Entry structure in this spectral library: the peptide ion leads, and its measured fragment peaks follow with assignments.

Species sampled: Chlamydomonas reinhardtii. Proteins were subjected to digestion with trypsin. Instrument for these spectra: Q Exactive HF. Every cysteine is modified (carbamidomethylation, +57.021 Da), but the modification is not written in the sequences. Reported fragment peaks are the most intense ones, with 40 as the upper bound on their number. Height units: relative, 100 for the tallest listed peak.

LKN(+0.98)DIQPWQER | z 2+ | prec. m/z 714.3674
129.102  5.7
175.119  1.7 y1
242.187  1.2 b2
484.772  1.0
618.304  1.6 y4
654.503  2.1
673.346  2.1
695.370  2.3 b6-H2O
698.326  3.6 y5-NH3
775.883  2.0
792.376  3.1
825.395  6.1 y6-H2O
843.410  11.3 y6
863.421  4.4
956.498  21.6 y7
968.529  24.7
1010.521  13.2
1071.517  24.4 y8
1168.528  11.5
1186.551  100.0 y9
1297.638  5.3
1314.648  6.4 y10
1426.689  23.0
Estimated probability: 99%